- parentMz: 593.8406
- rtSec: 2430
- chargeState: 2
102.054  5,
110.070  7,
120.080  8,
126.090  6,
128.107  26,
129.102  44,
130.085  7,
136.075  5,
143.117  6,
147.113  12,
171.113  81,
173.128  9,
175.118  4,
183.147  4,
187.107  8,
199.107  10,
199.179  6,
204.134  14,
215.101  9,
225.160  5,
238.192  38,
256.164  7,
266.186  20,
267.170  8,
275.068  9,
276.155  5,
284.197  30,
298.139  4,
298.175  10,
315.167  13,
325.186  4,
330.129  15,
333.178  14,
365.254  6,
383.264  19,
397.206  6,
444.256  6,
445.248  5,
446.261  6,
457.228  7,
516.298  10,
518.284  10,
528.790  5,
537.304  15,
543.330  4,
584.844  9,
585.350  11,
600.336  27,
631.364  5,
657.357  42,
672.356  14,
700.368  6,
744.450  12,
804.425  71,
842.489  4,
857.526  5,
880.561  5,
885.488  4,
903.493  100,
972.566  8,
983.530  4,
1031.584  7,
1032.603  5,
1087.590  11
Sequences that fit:
1. [Acetyl]-IKVFGPGIEGK, 90%
PTMs: acetylation on the N-terminus | Source protein: Filamin-B (FLNB, O75369) | Species: Homo sapiens | Precursor neutral mass: 1185.667 Da | Stretches of unproven order: P6-G7
Assignments: immonium E (102.054), immonium F (120.080), a1 (128.107), y1-H2O (129.102), y1-NH3 (130.085), int(GI-CO) (143.117), y1 (147.113), int(GI) (171.113), y2-NH3 (187.107), y2 (204.134), b2-H2O (266.186), b2-NH3 (267.170), b2 (284.197), y3-H2O (315.167), int(GPGI) (325.186), y3 (333.178), b3-H2O (365.254), b3 (383.264), int(PGIE) (397.206), y4 (446.261), y10^2 (516.298), p-H2O^2 (584.844), p-H2O^2+i (585.350), y6 (600.336), y7 (657.357), y8 (804.425), y9-H2O (885.488), y9 (903.493), y10 (1031.584)

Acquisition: Derived from Homo sapiens. Digestion: trypsin. Fragmentation | HCD.